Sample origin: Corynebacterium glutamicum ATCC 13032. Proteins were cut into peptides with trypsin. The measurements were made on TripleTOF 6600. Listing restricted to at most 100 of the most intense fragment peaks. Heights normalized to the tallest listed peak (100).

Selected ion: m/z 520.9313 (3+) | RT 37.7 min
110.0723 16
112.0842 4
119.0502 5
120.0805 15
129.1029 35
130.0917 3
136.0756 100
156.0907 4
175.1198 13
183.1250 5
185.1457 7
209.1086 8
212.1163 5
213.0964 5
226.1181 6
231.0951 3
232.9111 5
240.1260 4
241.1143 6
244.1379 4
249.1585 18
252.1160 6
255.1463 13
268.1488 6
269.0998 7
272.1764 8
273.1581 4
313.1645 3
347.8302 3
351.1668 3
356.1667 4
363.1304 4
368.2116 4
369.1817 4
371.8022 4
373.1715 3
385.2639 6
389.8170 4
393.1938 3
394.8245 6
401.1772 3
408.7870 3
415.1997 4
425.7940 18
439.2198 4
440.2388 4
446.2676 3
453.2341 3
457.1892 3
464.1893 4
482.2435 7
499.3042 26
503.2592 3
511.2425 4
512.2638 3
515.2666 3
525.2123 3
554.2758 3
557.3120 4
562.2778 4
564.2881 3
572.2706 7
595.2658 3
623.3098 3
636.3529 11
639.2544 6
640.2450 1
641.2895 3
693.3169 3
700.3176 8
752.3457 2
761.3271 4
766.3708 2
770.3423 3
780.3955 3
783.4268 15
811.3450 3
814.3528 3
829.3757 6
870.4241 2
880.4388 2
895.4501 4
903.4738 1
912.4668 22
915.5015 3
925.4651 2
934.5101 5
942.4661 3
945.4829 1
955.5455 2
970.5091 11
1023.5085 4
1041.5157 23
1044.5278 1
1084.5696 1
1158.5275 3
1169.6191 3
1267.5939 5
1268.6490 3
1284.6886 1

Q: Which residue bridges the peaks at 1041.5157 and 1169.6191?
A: gap=128.1034; residue=lysine (K); residue mass=128.0950

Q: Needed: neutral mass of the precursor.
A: The calculation (m/z − 1.00728) × 3 returns 1559.772 Da.

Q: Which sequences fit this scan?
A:
1. YLDKEEFHNLPR (confidence 99%)

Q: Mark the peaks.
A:
| m/z | ion |
|---|---|
| 136.0756 | immonium Y |
| 499.3042 | y_4 |
| 1041.5157 | y_8 |
| 912.4668 | y_7 |
| 249.1585 | a_2 |
| 110.0723 | immonium H |
| 120.0805 | immonium F |
| 783.4268 | y_6 |
| 255.1463 | y_2-NH3 |
| 175.1198 | y_1 |
| 636.3529 | y_5 |
| 272.1764 | y_2 |
| 1267.5939 | y_10-NH3 |
| 761.3271 | b_6-NH3 |
| 895.4501 | y_7-NH3 |
| 1023.5085 | y_8-H2O |
| 373.1715 | int(DKE) |
| 503.2592 | b_4-NH3 |
| 1158.5275 | b_9-H2O |
| 512.2638 | y_8-H2O++ |
| 1169.6191 | y_9 |

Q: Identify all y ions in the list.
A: y1, y2, y4, y5, y6, y7, y8 and y9.